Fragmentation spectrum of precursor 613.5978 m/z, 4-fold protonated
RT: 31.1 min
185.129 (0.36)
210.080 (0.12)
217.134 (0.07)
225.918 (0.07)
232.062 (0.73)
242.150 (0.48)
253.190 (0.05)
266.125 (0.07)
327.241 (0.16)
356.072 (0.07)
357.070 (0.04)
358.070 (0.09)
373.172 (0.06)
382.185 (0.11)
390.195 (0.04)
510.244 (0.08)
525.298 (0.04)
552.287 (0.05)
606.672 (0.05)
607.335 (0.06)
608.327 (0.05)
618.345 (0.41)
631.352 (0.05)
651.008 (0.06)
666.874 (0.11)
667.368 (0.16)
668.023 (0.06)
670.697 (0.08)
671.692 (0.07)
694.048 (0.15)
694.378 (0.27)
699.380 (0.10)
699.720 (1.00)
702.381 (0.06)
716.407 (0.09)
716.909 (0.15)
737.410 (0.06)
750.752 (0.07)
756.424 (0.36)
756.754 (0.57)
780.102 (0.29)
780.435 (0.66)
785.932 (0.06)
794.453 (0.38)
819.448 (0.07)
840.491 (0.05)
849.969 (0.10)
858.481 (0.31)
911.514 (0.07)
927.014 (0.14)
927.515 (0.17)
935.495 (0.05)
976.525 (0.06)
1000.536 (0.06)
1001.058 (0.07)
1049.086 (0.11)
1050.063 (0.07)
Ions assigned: y3 390.195 | y8 935.495 | y12 2+ 666.874 | y13 2+ 716.407 | y15 2+ 794.453 | y16 2+ 858.481 | y17 2+ 927.014 | y17 3+ 618.345 | y18 2+ 1000.536 | y18 3+ 667.368 | y19 2+ 1049.086 | y19 3+ 699.720 | y20 3+ 737.410 | y21 3+ 756.424 | y22 3+ 780.102 | b2 185.129 | b3 242.150 | b13 2+ 631.352 | y3-NH3 373.172 | y15-NH3 2+ 785.932 | y16-NH3 2+ 849.969 | internal HQ 266.125 | internal PFHQ 510.244 | y13 2+ M+1 716.909 | y21 3+ M+1 756.754 | y22 3+ M+1 780.435 | y17 2+ M+1 927.515
First choice: LAGLPFHQGVVAAVRPHPTLNEK
Confidence: very high, 99%
Modifications: none | Chemical formula: C112H179N33O29 | Matched intensity: 68% | Bond coverage: 13 of 22 | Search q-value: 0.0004 | Precursor neutral mass: 2450.362 Da

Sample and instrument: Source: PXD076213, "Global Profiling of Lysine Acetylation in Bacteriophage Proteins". Proteolysis: trypsin. Instrument and fragmentation method: Q Exactive HF, HCD.